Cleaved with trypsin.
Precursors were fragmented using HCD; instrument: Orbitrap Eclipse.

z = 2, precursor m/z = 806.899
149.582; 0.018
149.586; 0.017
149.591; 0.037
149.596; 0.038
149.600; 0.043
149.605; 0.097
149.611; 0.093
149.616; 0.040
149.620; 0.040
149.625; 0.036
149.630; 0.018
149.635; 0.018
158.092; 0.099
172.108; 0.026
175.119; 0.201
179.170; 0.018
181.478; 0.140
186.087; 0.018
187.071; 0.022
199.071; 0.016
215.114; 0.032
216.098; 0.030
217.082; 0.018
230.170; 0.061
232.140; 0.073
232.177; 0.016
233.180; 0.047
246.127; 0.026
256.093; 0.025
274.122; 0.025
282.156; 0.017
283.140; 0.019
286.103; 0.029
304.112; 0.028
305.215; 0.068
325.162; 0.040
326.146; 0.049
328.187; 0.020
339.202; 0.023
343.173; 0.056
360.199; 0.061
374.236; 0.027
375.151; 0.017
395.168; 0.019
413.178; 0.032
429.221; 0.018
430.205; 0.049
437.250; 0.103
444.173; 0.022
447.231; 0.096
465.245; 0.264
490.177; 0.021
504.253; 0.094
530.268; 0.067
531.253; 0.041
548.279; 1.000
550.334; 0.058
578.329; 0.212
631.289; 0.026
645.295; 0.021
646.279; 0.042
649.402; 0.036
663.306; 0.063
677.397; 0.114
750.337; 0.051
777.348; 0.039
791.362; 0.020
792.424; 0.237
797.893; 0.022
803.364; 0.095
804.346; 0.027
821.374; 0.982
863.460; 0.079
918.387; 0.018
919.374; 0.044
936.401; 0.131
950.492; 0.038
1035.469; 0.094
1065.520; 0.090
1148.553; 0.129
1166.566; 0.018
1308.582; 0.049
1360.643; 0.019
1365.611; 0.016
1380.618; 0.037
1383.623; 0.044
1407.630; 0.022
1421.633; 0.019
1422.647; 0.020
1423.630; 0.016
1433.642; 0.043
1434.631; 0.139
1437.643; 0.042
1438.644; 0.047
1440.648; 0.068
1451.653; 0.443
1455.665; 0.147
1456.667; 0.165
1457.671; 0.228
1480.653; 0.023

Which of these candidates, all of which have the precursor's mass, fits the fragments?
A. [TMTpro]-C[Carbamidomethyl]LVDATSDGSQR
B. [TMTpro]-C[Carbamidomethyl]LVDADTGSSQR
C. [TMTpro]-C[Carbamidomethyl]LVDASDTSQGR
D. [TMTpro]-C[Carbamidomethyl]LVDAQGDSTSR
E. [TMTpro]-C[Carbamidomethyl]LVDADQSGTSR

[TMTpro]-C[Carbamidomethyl]LVDASDTSQGR, listed as C.

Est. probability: 0.99
Fragment annotation: 175.119: y1; 232.140: y2; 360.199: y3; 447.231: y4; 548.279: y5; 663.306: y6; 750.337: y7; 821.374: y8; 936.401: y9; 1035.469: y10; 1148.553: y11; 465.245: b1; 578.329: b2; 677.397: b3; 792.424: b4; 863.460: b5; 950.492: b6; 1065.520: b7; 1166.566: b8; 158.092: y1-NH3; 215.114: y2-NH3; 343.173: y3-NH3; 429.221: y4-H2O; 430.205: y4-NH3; 530.268: y5-H2O; 531.253: y5-NH3; 645.295: y6-H2O; 646.279: y6-NH3; 803.364: y8-H2O; 804.346: y8-NH3; 918.387: y9-H2O; 919.374: y9-NH3; 437.250: a1; 550.334: a2; 649.402: a3; 797.893: precursor-H2O(2+); 186.087: internal-QG; 187.071: internal-DA; 199.071: internal-DT-H2O; 216.098: internal-SQ; 217.082: internal-DT; 286.103: internal-SDT-H2O; 304.112: internal-SDT; 328.187: internal-LVD; 375.151: internal-ASDT; 305.215: intact tag